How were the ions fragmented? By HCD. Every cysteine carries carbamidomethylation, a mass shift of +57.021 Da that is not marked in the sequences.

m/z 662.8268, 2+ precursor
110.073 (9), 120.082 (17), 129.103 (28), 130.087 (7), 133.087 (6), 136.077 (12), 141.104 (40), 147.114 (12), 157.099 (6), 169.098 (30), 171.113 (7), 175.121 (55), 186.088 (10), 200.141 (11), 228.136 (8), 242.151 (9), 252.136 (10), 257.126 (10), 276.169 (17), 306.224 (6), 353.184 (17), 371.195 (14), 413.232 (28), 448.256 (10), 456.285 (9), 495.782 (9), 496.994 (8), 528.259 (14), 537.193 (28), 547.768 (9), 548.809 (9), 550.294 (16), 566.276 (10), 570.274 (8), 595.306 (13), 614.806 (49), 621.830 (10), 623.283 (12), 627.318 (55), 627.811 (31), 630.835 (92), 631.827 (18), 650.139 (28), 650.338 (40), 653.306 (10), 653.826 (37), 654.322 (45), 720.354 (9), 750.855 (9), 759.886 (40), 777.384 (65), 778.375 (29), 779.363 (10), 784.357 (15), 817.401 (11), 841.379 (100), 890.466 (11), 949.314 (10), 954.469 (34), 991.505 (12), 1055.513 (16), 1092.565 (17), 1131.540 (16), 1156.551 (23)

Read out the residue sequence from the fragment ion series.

The precursor sits at m/z 662.8268 with charge 2+, so the neutral mass is 1323.639 Da.

Start at 19.018 (water plus a proton) and follow the y series from the C-terminus:
y1 175.121: +156.103 = R
y2 276.169: +101.048 = T
y3 413.232: +137.063 = H
y4 550.294: +137.062 = H
y6 784.357: +234.063 = a gap that fits M(+15.99) + S (order open)
y7 841.379: +57.022 = G
y8 954.469: +113.090 = L/I
y9 1055.513: +101.044 = T
y10 1156.551: +101.038 = T
Difference between MH+ and the last y ion: 168.10 = a gap that fits A + P (order open)

b series | from N-terminus | start H+ (1.007):
b2 169.098: +168.091 = a gap that fits A + P (order open)
b4 371.195: +202.097 = a gap that fits A + M, or T + T (order open)

Sequence with mass gaps: {168.091}TTLG{234.063}HHTR. Mass does not tell L from I, so L stands for either.

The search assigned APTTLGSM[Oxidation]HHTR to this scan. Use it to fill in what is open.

AP accounts for the 168.091 gap (calc. 168.090).
SM[Oxidation] accounts for the 234.063 gap (calc. 234.067).
Calculated mass 1323.635 Da; observed 1323.639 Da.

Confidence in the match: confident
Assignments: y7 (841.379), p-CH4SO++ (630.835), y7-CH4SO (777.384), y1 (175.121), y11++ (627.318), p-NH3++ (654.322), a2 (141.104), p-H2O++ (653.826), y8 (954.469), b2 (169.098), y3 (413.232), y10 (1156.551), b4-H2O (353.184), y10-CH4SO (1092.565), y2 (276.169), y4 (550.294), y9 (1055.513), y6 (784.357), y9++ (528.259), b4 (371.195), y8-CH4SO (890.466), b3-H2O (252.136), H immonium (110.073), a3 (242.151), y10-NH3++ (570.274), LG internal (171.113)